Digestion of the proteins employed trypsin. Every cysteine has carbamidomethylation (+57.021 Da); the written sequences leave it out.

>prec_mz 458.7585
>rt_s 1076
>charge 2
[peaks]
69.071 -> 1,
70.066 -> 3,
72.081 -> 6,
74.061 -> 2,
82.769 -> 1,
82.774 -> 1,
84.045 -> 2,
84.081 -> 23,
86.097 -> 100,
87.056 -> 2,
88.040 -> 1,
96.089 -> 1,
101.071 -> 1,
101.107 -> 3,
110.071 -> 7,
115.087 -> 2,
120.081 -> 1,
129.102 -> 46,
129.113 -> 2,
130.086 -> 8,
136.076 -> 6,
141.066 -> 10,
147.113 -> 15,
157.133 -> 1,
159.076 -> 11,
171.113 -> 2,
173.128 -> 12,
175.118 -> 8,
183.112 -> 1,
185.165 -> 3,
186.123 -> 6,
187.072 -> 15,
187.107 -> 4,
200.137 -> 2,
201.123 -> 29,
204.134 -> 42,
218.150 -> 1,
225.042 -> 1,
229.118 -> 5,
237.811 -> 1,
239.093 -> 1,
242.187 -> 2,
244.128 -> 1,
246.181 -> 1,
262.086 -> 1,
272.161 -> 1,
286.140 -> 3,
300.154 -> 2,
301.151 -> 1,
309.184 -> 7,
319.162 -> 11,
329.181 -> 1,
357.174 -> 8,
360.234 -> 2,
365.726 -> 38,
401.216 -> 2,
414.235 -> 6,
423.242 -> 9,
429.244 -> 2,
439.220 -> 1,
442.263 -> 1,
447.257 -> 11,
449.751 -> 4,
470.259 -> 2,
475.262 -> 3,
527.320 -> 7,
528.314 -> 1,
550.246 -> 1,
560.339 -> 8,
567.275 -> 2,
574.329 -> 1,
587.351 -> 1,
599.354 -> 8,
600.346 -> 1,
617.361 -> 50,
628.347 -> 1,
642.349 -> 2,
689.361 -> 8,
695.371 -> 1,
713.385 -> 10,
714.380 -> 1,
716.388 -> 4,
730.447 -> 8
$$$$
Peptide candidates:
1. ADIGIKDGK [very strong]
Molecular formula: C39H69N11O14; Error: -0.1 ppm; Share of listed intensity explained: 81%; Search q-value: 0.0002; Neutral mass: 915.502 Da; Residues whose order the peaks leave open: none
Interpreted peaks: 84.08 = imm. K-NH3, 86.10 = imm. L/I, 88.04 = imm. D, 101.11 = imm. K, 129.10 = y1-H2O, 130.09 = y1-NH3, 147.11 = y1, 159.08 = a2, 171.11 = internal IG, 186.12 = y2-H2O, 187.07 = b2, 187.11 = y2-NH3, 201.12 = internal DI-CO, 204.13 = y2, 229.12 = internal DI, 242.19 = internal IK, 244.13 = internal KD, 272.16 = a3, 286.14 = internal DIG, 300.15 = b3, 301.15 = y3-H2O, 309.18 = y6++, 319.16 = y3, 329.18 = a4, 357.17 = b4, 365.73 = y7++, 414.24 = y8-H2O++, 423.24 = y8++, 429.24 = y4-H2O, 442.26 = a5, 447.26 = y4, 449.75 = parent-H2O++, 470.26 = b5, 560.34 = y5, 599.35 = y6-H2O, 617.36 = y6, 695.37 = b7-H2O, 713.39 = b7, 730.45 = y7